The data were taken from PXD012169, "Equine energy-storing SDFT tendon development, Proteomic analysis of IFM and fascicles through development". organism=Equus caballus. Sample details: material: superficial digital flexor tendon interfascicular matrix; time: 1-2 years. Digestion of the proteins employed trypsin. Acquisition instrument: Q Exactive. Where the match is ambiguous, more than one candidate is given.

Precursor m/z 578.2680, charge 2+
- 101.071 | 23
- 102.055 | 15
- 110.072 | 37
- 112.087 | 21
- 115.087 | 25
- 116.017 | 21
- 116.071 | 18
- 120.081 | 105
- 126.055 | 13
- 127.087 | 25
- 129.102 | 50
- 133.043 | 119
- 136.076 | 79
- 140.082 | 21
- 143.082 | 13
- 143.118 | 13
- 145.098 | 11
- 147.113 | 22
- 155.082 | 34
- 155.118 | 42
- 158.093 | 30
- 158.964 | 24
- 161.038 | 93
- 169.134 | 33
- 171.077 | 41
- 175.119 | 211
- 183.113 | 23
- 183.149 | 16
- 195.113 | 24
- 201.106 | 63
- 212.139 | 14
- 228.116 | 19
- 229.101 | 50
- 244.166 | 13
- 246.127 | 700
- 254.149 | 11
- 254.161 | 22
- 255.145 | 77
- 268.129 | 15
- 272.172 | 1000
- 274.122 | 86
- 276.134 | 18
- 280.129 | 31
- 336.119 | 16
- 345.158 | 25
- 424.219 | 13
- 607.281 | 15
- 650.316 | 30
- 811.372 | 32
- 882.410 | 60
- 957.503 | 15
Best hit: C[+57.0215]IAGFYGDPR
Confidence: very strong
Modified residues: carbamidomethylation on C1
Formula: C51H74N14O15S
Theoretical neutral mass: 1154.5179 Da
Mass error: +3.1 ppm
Matched intensity: 74%
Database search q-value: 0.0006
Taxon: Equus caballus
Measured neutral mass: 1154.521 Da
Order not fixed by the main ion series: C1-I2, G4-F5, Y6-D8
Marked peaks:
- 101.071 | 23 none
- 102.055 | 15 none
- 110.072 | 37 none
- 112.087 | 21 imm. R-NH3
- 115.087 | 25 none
- 116.017 | 21 none
- 116.071 | 18 none
- 120.081 | 105 imm. F
- 126.055 | 13 none
- 127.087 | 25 none
- 129.102 | 50 none
- 133.043 | 119 a(1)
- 136.076 | 79 imm. Y
- 140.082 | 21 none
- 143.082 | 13 none
- 143.118 | 13 none
- 145.098 | 11 none
- 147.113 | 22 none
- 155.082 | 34 none
- 155.118 | 42 none
- 158.093 | 30 y(1)-NH3
- 158.964 | 24 none
- 161.038 | 93 none
- 169.134 | 33 none
- 171.077 | 41 none
- 175.119 | 211 y(1)
- 183.113 | 23 none
- 183.149 | 16 none
- 195.113 | 24 none
- 201.106 | 63 none
- 212.139 | 14 none
- 228.116 | 19 none
- 229.101 | 50 none
- 244.166 | 13 none
- 246.127 | 700 a(2)
- 254.149 | 11 none
- 254.161 | 22 y(2)-H2O
- 255.145 | 77 y(2)-NH3
- 268.129 | 15 none
- 272.172 | 1000 y(2)
- 274.122 | 86 b(2)
- 276.134 | 18 int(AGF)
- 280.129 | 31 none
- 336.119 | 16 int(YGD)
- 345.158 | 25 b(3)
- 424.219 | 13 none
- 607.281 | 15 y(5)
- 650.316 | 30 none
- 811.372 | 32 y(7)
- 882.410 | 60 y(8)
- 957.503 | 15 none